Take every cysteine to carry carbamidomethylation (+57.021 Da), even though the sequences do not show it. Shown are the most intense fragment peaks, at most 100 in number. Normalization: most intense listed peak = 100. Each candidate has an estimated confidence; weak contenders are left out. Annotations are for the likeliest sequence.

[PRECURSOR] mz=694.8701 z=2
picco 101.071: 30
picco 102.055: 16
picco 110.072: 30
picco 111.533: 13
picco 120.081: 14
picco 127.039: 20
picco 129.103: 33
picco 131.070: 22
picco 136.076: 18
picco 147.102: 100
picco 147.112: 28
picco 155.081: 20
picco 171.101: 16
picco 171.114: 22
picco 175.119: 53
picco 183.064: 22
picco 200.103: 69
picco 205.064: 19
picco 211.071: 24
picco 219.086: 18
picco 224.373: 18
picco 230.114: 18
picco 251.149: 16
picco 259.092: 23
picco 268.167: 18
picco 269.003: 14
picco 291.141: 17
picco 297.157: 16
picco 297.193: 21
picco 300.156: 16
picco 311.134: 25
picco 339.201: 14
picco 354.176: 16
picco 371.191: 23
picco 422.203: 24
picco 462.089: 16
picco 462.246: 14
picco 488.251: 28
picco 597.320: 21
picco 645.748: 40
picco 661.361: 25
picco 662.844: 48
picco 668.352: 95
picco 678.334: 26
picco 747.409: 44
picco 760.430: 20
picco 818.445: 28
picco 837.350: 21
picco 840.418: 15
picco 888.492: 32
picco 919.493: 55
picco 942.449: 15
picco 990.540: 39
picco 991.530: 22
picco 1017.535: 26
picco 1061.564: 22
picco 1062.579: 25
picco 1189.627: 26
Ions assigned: y1 +R (175.119), y7 (747.409), y8 +A (818.445), y9 +T (919.493), y10 +A (990.540), y11 +A (1061.564), y12 +Q (1189.627), b2 +AQ (200.103), b3-NH3 (311.134), internal AGLP (339.201), immonium Q (101.071), immonium F (120.081)
First choice: AQQAATASFAGLPR (99%)
PTMs: none
Formula: C60H97N19O19
Precursor mass error: +3.5 ppm
Bonds covered: 7 of 13
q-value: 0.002
Neutral mass: 1387.726 Da
Peptide ends: one end was not made by the enzyme

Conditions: Species sampled: Chlamydomonas reinhardtii. Sample conditions: strain: 21gr (CC-1690, mt+); genotype: wild type; material: cilia. Proteins were digested with trypsin. MS/MS on Q Exactive HF, fragmentation by HCD.